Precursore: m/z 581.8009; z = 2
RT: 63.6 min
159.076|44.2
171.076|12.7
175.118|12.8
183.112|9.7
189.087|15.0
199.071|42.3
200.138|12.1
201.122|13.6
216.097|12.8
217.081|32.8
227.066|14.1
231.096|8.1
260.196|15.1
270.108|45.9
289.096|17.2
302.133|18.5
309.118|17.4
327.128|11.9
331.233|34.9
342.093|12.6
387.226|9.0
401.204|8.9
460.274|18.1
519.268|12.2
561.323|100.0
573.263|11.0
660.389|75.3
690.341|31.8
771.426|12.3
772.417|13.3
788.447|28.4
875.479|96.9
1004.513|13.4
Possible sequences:
- ASESQVTEAIK (secure)
PTMs: none
Elemental formula: C48H83N13O20
Intensity explained: 77%
Bonds covered: 8 of 10
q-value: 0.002
Precursor neutral mass: 1161.587 Da
Specificity: one end was not made by the enzyme
Stretches of unproven order: A1-S2, I10-K11
What each peak is:
- b2+, 159.076
- internal-VT-H2O, 183.112
- internal-SE-CO, 189.087
- internal-SE-H2O, 199.071
- internal-VT, 201.122
- internal-SQ, 216.097
- internal-SE, 217.081
- internal-TE, 231.096
- y2+, 260.196
- b3-H2O+, 270.108
- internal-TEA, 302.133
- y3+, 331.233
- internal-VTEA, 401.204
- y4+, 460.274
- y5+, 561.323
- y6+, 660.389
- y7-NH3+, 771.426
- y7+, 788.447
- y8+, 875.479
- y9+, 1004.513

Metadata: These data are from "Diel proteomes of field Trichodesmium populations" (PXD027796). Hand-picked colonies rinsed in filtered seawater, collected on 0.2 µm filters and flash frozen; SDS protein extraction, tube-gel trypsin digestion; 4 h C18 nanoLC gradient on a Q Exactive HF, MS1 m/z 380-1280, data-dependent acquisition. Recorded for this sample: organism: Trichodesmium; material: colonies of mixed morphology; setting: open ocean surface, subtropical Atlantic; extract: SDS protein extract, tryptic digest. Proteins were subjected to digestion with trypsin. Instrument | Q Exactive HF.